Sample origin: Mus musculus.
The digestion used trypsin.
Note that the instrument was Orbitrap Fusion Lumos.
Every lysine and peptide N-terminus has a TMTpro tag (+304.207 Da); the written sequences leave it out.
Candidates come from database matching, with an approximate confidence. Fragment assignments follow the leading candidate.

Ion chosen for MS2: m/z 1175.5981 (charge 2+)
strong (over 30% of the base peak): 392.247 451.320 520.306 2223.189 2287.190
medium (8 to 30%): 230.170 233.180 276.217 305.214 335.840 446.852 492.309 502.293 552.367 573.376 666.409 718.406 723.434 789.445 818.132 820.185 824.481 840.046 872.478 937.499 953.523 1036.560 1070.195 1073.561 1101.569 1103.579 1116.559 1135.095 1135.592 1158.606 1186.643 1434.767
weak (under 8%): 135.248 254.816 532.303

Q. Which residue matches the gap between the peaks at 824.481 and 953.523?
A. Spacing 129.042 -> glutamate (E), residue mass 129.043.

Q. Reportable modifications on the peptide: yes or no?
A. The answer is yes: oxidation on M6 and oxidation on M10.

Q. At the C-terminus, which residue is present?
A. That is lysine (K).

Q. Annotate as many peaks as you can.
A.
451.320: y1 +K
552.367: y2 +T
666.409: y3 +N
723.434: y4 +G
824.481: y5 +T
953.523: y6 +E
392.247: b1 +S
520.306: b2 +Q
718.406: b4 +PT
789.445: b5 +A
1036.560: y7-CH4SO
502.293: b2-H2O
872.478: b6-CH4SO
1073.561: b8-CH4SO
1186.643: b9-CH4SO
492.309: a2
305.214: cleaved tag

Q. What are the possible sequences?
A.
1. SQPTAM(+15.99)NSIM(+15.99)ETGNTK: very strong

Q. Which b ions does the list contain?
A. b1, b2, b4 and b5.